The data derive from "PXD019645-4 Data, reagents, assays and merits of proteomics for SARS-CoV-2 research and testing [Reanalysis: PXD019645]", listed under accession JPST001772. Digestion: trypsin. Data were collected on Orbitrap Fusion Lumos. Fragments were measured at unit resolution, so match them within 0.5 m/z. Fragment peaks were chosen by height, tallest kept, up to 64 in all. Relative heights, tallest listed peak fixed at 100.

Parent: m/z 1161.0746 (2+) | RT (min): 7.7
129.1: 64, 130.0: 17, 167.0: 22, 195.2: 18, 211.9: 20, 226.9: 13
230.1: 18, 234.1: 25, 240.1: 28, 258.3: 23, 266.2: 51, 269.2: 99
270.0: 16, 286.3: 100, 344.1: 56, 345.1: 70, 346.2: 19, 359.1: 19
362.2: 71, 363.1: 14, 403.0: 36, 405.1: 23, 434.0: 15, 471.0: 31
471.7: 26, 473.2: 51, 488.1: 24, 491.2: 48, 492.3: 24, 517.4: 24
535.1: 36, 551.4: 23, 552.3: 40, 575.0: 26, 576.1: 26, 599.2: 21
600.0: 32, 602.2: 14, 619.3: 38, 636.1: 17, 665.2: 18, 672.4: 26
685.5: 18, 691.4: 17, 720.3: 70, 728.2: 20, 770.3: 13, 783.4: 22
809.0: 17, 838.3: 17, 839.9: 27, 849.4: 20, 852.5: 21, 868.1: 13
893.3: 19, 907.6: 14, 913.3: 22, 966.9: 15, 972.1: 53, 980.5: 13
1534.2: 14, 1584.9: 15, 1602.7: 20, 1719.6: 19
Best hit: ERPPAPSSFVFQEETKEQSK
Confidence: confident, 99%
Error: +0.5 ppm | Intensity explained: 36% | Bonds covered: 9 of 19 | Precursor neutral mass: 2320.135 Da | Order not fixed by the main ion series: E1-R2, P3-A5, P6-Q12, S19-K20
Assignments: 129.1 is y1-H2O, 234.1 is y2, 269.2 is b2-NH3, 286.3 is b2, 362.2 is y3, 363.1 is y3 13C, 473.2 is y4-H2O, 491.2 is y4, 551.4 is b5, 619.3 is y5, 672.4 is b12²⁺, 720.3 is y6, 849.4 is y7, 980.5 is b17²⁺